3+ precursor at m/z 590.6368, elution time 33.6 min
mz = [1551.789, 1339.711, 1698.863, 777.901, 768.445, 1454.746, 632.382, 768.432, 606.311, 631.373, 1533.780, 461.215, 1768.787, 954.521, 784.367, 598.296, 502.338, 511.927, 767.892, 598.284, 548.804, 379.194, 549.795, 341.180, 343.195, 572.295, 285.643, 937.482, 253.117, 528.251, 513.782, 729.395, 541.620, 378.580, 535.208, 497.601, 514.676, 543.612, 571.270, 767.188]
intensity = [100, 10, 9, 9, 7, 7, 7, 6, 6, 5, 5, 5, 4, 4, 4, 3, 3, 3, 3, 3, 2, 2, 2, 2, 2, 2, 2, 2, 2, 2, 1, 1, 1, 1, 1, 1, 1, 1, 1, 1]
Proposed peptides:
* AFPDKDAAWHETILR - almost certain
PTMs: none
Chemical formula: C81H120N22O23
Source protein: Lipid A biosynthesis lauroyl acyltransferase (CCNA_02333, A0A0H3C8T4)
Protein's organism: Caulobacter vibrioides
Precursor neutral mass: 1768.889 Da
Order not shown by the fragments: T12-R15
Ions assigned:
ion	m/z
y4	502.34
y5	631.37
y6	768.43
y7	954.52
y9²⁺	548.80
y10²⁺	606.31
y11	1339.71
y12	1454.75
y13	1551.79
y14	1698.86
y7-NH3	937.48
y13-H2O	1533.78
y13-NH3²⁺	767.89
internal-PDK	341.18
internal-PDKDAA	598.28

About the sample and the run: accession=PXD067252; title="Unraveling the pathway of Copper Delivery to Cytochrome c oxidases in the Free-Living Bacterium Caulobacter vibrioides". The biological material was derived from Caulobacter vibrioides NA1000. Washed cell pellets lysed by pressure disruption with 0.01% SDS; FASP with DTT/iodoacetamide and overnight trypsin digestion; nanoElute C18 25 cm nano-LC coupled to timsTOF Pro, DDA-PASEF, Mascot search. Conditions of this sample: strain: NA1000; material: whole cells. The digesting enzyme was trypsin. The instrument in this experiment was timsTOF Pro.